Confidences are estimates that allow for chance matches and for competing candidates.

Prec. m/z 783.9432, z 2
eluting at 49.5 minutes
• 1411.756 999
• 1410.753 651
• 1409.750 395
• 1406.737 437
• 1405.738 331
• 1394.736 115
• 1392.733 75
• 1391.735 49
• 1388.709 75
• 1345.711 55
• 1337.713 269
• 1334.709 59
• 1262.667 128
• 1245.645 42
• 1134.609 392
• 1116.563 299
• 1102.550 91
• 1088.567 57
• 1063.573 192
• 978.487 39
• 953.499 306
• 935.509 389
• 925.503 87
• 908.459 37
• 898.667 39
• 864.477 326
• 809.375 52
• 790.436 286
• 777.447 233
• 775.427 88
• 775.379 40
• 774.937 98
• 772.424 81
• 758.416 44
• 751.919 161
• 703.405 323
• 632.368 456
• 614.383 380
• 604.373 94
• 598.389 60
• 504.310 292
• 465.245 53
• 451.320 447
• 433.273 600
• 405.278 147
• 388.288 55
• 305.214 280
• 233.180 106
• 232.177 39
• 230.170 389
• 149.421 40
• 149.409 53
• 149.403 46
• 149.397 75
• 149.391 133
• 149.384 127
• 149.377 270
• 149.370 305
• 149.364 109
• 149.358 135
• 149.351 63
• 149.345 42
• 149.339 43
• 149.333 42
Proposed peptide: (+304.21)-QAQASYYK(+304.21)
Match confidence: almost certain
Not ruled out: none in contention
PTMs: a TMTpro tag on the N-terminus and a TMTpro tag on K8
Elemental formula: C59[13C]14H113N13[15N]4O20
Theoretical neutral mass: 1565.8699 Da
Precursor error: +1.2 ppm
Cleavages seen: 7 of 7
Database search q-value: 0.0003
Source protein: Telomerase-binding protein EST1A (SMG6, Q86US8)
Location: 493-500
Species: Homo sapiens
Observed mass: 1565.872 Da
Ions assigned:
• 1411.756 999 "unassigned"
• 1410.753 651 "unassigned"
• 1409.750 395 "unassigned"
• 1406.737 437 "unassigned"
• 1405.738 331 "unassigned"
• 1394.736 115 "unassigned"
• 1392.733 75 "unassigned"
• 1391.735 49 "unassigned"
• 1388.709 75 "unassigned"
• 1345.711 55 "unassigned"
• 1337.713 269 "unassigned"
• 1334.709 59 "unassigned"
• 1262.667 128 "unassigned"
• 1245.645 42 "unassigned"
• 1134.609 392 "y7"
• 1116.563 299 "b7"
• 1102.550 91 "unassigned"
• 1088.567 57 "a7"
• 1063.573 192 "y6"
• 978.487 39 "unassigned"
• 953.499 306 "b6"
• 935.509 389 "y5"
• 925.503 87 "a6"
• 908.459 37 "unassigned"
• 898.667 39 "unassigned"
• 864.477 326 "y4"
• 809.375 52 "unassigned"
• 790.436 286 "b5"
• 777.447 233 "y3"
• 775.427 88 "p-17^2"
• 775.379 40 "unassigned"
• 774.937 98 "p-18^2"
• 772.424 81 "b5-18"
• 758.416 44 "unassigned"
• 751.919 161 "unassigned"
• 703.405 323 "b4"
• 632.368 456 "b3"
• 614.383 380 "y2"
• 604.373 94 "a3"
• 598.389 60 "unassigned"
• 504.310 292 "b2"
• 465.245 53 "unassigned"
• 451.320 447 "y1"
• 433.273 600 "b1"
• 405.278 147 "a1"
• 388.288 55 "unassigned"
• 305.214 280 "whole tag"
• 233.180 106 "unassigned"
• 232.177 39 "unassigned"
• 230.170 389 "unassigned"
• 149.421 40 "unassigned"
• 149.409 53 "unassigned"
• 149.403 46 "unassigned"
• 149.397 75 "unassigned"
• 149.391 133 "unassigned"
• 149.384 127 "unassigned"
• 149.377 270 "unassigned"
• 149.370 305 "unassigned"
• 149.364 109 "unassigned"
• 149.358 135 "unassigned"
• 149.351 63 "unassigned"
• 149.345 42 "unassigned"
• 149.339 43 "unassigned"
• 149.333 42 "unassigned"

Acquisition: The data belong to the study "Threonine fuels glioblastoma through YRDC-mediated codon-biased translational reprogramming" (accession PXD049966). The origin of the sample is Homo sapiens. Enzyme: trypsin. The peptide ions were fragmented by HCD; the mass spectrometer was Orbitrap Fusion Lumos.